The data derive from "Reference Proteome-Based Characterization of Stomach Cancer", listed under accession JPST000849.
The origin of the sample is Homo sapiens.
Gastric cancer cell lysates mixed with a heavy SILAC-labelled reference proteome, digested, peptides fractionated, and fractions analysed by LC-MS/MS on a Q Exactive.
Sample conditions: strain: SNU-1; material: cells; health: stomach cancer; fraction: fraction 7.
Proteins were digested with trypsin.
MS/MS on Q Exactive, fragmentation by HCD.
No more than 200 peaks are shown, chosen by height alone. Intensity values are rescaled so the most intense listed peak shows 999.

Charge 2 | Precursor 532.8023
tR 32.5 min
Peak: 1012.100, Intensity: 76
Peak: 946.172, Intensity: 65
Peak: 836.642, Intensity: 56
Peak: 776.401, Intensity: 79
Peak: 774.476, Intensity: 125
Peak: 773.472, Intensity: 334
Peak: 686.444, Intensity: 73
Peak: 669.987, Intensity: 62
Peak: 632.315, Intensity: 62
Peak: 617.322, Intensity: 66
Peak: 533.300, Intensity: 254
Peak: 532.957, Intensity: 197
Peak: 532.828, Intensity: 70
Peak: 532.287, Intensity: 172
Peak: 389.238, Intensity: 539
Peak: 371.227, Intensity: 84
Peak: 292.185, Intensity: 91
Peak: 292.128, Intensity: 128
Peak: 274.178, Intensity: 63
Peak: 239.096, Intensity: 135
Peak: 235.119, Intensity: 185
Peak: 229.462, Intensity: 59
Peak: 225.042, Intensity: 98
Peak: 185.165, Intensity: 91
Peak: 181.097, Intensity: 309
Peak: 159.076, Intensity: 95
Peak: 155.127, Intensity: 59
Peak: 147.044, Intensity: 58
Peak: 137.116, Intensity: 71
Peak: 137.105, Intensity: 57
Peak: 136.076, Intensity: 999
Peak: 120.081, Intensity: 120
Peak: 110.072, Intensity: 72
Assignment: YQSALLPHK[+8.0142]
Match confidence: 99%
Modifications: a heavy SILAC label on K9 | Calculated monoisotopic mass: 1063.5906 Da | Precursor mass error: -0.5 ppm | Cleavages seen: 5 of 8 | From protein: Transmembrane protein 126A (TMEM126A, Q9H061) | Precursor neutral mass: 1063.590 Da | Order not fixed by the main ion series: Y1-Q2, A4-L6
Assignments: 110.072 H immonium; 136.076 Y immonium; 137.116 y1-18; 155.127 y1; 159.076 int SA; 235.119 int PH; 292.128 b2; 292.185 y2; 371.227 y3-18; 389.238 y3; 686.444 y6; 773.472 y7; 774.476 y7 M+1